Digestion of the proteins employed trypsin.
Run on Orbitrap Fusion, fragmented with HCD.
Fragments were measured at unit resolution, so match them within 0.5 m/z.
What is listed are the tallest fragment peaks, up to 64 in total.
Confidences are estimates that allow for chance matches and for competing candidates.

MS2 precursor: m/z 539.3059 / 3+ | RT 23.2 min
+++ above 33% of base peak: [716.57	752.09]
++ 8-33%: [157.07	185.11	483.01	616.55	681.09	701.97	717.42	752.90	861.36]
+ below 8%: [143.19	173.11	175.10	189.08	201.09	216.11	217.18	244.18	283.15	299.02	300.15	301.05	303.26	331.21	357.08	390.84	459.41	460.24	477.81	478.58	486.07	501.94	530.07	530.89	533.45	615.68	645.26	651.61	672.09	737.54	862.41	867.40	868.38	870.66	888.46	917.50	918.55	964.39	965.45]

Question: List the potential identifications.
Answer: IAAENSLHHVLQKR
Confidence: 0.99
Lower-ranked matches: nothing close

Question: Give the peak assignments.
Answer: 157.07 [a2 or y1-H2O] | 175.10 [y1] | 185.11 [b2] | 216.11 [y3++] | 303.26 [y2] | 390.84 [y6++] | 459.41 [y7++] | 616.55 [y10++] | 681.09 [y11++] | 716.57 [y12++] | 752.09 [y13++] | 917.50 [y7] | 918.55 [y7 isotope]

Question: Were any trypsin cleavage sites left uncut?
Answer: Cleavage was missed after K13, for a total of 1.

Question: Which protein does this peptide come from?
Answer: Mitochondrial tRNA-specific 2-thiouridylase 1 (Trmu, Q9DAT5), residues 203 to 216.

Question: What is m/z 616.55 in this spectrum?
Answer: m/z 616.55 is assigned as y10++, that is, the last 10 residues (NSLHHVLQKR), charge 2+.